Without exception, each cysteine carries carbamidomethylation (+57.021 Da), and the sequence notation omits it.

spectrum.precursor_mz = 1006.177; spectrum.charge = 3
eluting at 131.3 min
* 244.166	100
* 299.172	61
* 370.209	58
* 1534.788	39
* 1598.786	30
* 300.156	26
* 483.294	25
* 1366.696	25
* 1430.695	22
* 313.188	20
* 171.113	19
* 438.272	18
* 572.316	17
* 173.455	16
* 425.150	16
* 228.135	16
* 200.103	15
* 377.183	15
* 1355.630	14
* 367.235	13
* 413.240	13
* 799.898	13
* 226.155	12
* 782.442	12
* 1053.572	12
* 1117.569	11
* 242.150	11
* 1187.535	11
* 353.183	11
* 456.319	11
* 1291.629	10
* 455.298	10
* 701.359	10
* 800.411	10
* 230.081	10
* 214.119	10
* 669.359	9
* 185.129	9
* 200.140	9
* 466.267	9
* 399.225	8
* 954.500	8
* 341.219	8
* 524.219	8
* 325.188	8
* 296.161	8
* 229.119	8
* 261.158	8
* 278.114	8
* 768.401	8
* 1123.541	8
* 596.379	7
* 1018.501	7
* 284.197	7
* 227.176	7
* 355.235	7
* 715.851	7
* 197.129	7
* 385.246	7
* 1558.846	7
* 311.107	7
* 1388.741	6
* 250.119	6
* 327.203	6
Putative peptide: GIQALLDAIVNYM(+15.99)PAPTDVAM(+15.99)VEGRDPK
Confidence: 0.99
Cleavages seen: 13 of 27
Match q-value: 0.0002
Observed mass: 3015.509 Da
Order taken from the database: G1-I2, D7-A8, I9-M13, P14-A15, P16-D18, A20-V22, G24-D26, P27-K28
Peak labels: [(171.113, "b2"), (185.129, "internal-AL"), (200.103, "internal-QA"), (214.119, "internal-VN"), (226.155, "y2-H2O"), (227.176, "internal-LL"), (229.119, "internal-LD"), (242.150, "internal-IQ"), (244.166, "y2"), (250.119, "internal-NY-CO"), (278.114, "internal-NY"), (284.197, "internal-AIV"), (299.172, "b3"), (300.156, "internal-LDA"), (311.107, "internal-YM(+15.99)"), (313.188, "internal-IQA"), (327.203, "internal-IVN"), (353.183, "b4-NH3"), (370.209, "b4"), (377.183, "internal-VNY"), (399.225, "internal-DAIV"), (413.240, "internal-ALLD"), (425.150, "internal-NYM(+15.99)"), (455.298, "a5"), (466.267, "b5-NH3"), (483.294, "b5"), (524.219, "internal-VNYM(+15.99)"), (572.316, "y5"), (596.379, "b6"), (701.359, "y6"), (715.851, "y13^2+"), (782.442, "b8"), (799.898, "y15^2+"), (954.500, "y9-CH4SO"), (1018.501, "y9"), (1053.572, "y10-CH4SO"), (1117.569, "y10"), (1366.696, "y13-CH4SO"), (1430.695, "y13"), (1534.788, "y15-CH4SO"), (1598.786, "y15")]

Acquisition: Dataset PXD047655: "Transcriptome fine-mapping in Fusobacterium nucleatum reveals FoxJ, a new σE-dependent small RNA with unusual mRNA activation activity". Sample species: Fusobacterium nucleatum subsp. nucleatum ATCC 23726. Digestion protease: trypsin. Spectra from Orbitrap Fusion, fragmentation method HCD.